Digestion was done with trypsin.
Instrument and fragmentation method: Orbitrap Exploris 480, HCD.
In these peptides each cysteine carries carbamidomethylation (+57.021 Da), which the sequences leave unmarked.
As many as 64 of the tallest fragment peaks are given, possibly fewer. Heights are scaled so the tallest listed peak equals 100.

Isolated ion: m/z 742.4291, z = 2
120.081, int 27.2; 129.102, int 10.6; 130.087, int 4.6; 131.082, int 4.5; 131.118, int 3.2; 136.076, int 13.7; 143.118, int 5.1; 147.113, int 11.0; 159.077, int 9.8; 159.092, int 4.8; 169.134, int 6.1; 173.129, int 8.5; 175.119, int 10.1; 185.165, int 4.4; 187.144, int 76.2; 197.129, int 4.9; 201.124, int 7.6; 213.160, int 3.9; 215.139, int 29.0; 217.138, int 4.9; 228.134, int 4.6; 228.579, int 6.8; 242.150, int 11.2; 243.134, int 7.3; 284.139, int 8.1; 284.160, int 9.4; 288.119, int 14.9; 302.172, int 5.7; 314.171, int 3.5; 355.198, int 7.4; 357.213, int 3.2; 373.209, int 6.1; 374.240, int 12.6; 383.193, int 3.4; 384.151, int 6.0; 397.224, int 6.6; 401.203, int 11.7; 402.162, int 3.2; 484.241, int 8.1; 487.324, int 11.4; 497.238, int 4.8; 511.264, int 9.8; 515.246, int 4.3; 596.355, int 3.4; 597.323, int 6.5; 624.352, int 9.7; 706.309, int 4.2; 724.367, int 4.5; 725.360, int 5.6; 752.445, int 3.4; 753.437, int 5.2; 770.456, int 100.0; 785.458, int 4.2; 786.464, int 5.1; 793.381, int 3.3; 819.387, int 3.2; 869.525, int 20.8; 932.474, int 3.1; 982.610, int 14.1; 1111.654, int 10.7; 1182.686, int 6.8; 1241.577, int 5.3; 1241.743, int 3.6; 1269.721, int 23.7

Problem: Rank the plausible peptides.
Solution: TLSAELVPWLNLK
Posterior probability: 0.99
Close rivals: none

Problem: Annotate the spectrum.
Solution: 770.456 (y6), 187.144 (a2), 215.139 (b2), 1269.721 (y11), 869.525 (y7), 288.119 (internal SAE), 982.610 (y8), 374.240 (y3), 401.203 (internal LSAE), 487.324 (y4), 147.113 (y1), 1111.654 (y9), 129.102 (y1-18), 511.264 (internal PWLN), 159.077 (internal SA), 624.352 (internal PWLNL), 284.160 (b3-18), 173.129 (internal LS-28), 284.139 (internal PW), 484.241 (b5-18), 201.124 (internal LS), 355.198 (b4-18), 243.134 (internal EL), 1182.686 (y10), 397.224 (internal PWL), 597.323 (b6-18), 373.209 (b4), 302.172 (b3), 753.437 (y6-17), 197.129 (b2-18), 159.092 (immonium W), 130.087 (y1-17), 228.134 (internal LN), 131.082 (internal SA-28), 185.165 (internal LV-28), 213.160 (internal LV), 314.171 (internal AEL), 357.213 (y3-17)

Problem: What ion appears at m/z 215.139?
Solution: Peak m/z 215.139 -> b2: the first 2 residues (TL), charge 1+.